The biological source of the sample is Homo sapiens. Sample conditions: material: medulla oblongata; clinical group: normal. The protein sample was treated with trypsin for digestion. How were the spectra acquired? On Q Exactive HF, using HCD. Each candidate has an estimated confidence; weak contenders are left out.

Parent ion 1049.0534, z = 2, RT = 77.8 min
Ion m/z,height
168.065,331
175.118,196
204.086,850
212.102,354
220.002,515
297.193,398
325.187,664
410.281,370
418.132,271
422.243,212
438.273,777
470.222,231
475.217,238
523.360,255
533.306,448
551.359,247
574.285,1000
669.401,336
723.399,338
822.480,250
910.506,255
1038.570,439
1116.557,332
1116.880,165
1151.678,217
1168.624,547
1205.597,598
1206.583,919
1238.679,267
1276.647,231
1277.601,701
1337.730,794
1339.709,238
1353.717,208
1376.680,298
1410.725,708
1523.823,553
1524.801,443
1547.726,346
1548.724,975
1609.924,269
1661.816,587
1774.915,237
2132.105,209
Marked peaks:
- y(1), 175.118
- b(4), 475.217
- b(5), 574.285
- y(8), 910.506
- y(10), 1038.570
- b(11), 1116.557
- y(12), 1238.679
- y(13), 1353.717
- y(14), 1410.725
- y(15), 1523.823
Proposed peptide: (cam)-TTTNVLGDSLGAGIVEHLSR
Assignment confidence: 0.25